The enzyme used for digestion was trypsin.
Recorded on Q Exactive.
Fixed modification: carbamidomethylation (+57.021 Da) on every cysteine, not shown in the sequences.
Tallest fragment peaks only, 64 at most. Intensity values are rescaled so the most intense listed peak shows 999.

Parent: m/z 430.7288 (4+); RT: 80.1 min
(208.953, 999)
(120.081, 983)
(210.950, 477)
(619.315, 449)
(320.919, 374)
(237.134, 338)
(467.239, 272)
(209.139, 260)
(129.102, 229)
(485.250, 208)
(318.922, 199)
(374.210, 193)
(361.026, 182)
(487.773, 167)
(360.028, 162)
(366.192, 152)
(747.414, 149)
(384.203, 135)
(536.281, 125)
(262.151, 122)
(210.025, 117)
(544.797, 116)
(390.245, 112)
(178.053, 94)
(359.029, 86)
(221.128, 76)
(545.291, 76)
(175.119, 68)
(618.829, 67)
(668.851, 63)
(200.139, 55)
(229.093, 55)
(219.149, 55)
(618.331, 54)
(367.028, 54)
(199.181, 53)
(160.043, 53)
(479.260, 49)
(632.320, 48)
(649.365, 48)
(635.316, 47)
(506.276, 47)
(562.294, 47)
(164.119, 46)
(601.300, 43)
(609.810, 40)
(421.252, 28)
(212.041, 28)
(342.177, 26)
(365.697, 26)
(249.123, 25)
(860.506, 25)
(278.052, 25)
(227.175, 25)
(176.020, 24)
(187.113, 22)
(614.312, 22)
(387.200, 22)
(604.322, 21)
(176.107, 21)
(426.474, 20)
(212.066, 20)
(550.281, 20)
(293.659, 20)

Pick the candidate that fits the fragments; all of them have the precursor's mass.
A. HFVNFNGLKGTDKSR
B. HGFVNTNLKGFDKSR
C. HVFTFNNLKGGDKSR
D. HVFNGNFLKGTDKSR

C, HVFTFNNLKGGDKSR.

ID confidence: 99%
Labelled peaks:
mz,ion
175.119,y1
262.151,y2
390.245,y3
562.294,y5
619.315,y6
747.414,y7
374.210,y7++
487.773,y9++
544.797,y10++
618.331,y11++
668.851,y12++
237.134,b2
384.203,b3
485.250,b4
632.320,b5
187.113,y3-NH3++
601.300,y6-H2O
365.697,y7-NH3++
479.260,y9-NH3++
536.281,y10-NH3++
609.810,y11-NH3++
366.192,b3-H2O
467.239,b4-H2O
614.312,b5-H2O
209.139,a2
604.322,a5
426.474,precursor-NH3++++
221.128,int(FT-CO)
229.093,int(NN)
249.123,int(FT)
342.177,int(NNL)
120.081,immonium F
618.829,y11++ 13C